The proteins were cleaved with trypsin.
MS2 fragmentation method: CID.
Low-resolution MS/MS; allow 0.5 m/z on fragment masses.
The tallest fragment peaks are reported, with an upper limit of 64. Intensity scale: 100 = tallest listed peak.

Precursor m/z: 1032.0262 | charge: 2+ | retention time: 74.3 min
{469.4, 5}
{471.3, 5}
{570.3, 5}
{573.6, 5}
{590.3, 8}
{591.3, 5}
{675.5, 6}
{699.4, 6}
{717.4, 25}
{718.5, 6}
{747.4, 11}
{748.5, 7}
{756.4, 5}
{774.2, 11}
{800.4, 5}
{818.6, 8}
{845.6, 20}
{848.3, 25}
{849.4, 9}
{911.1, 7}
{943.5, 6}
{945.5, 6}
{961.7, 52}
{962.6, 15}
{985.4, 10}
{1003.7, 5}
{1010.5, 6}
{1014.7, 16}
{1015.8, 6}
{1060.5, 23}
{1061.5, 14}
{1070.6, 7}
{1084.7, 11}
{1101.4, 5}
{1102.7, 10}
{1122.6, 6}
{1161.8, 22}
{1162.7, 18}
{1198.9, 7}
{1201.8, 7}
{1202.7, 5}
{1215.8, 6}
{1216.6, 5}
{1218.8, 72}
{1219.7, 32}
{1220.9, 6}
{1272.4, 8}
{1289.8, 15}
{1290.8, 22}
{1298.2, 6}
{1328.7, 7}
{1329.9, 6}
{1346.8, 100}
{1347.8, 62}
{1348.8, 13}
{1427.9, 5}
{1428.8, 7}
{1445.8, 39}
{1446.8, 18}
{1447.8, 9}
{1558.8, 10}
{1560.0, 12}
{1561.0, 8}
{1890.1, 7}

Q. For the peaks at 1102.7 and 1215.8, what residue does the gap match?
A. The difference is 113.1, which corresponds to leucine or isoleucine (L/I), residue mass 113.1.

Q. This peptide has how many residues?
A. The peptide is 19 residues long.

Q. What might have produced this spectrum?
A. FPEMLVGAGTVLTTEQVDR
Probability correct: 0.99

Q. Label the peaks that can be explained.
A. 590.3 is a5 | 699.4 is b6-H2O | 717.4 is b6 | 718.5 is b6 iso1 | 747.4 is y6 | 756.4 is b7-H2O | 845.6 is b8 or y16^2 | 848.3 is y7 | 849.4 is y7 iso1 | 943.5 is y8-H2O | 961.7 is y8 | 962.6 is y8 iso1 | 985.4 is b10-H2O | 1003.7 is b10 | 1060.5 is y9 | 1061.5 is y9 iso1 | 1084.7 is b11-H2O | 1102.7 is b11 | 1161.8 is y10 | 1162.7 is y10 iso1 | 1201.8 is y11-NH3 | 1202.7 is y11-NH3 iso1 | 1215.8 is b12 | 1216.6 is b12 iso1 | 1218.8 is y11 | 1219.7 is y11 iso1 | 1289.8 is y12 | 1328.7 is y13-H2O | 1329.9 is y13-H2O iso1 | 1346.8 is y13 | 1347.8 is y13 iso1 | 1427.9 is y14-H2O | 1428.8 is y14-NH3 | 1445.8 is y14 | 1446.8 is y14 iso1 | 1558.8 is y15

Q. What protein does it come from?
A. 2-dehydro-3-deoxy-phosphogluconate aldolase (SAMN02745229_02473, A0A1M5ZND8, Butyrivibrio fibrisolvens), residues 60 to 78 (other genes whose proteins hold it: 1).

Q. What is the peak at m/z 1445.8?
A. The m/z 1445.8 peak is y14, meaning the last 14 residues (VGAGTVLTTEQVDR), charge 1+.

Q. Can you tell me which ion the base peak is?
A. Assignment for m/z 1346.8: y13, i.e. the last 13 residues (GAGTVLTTEQVDR), charge 1+.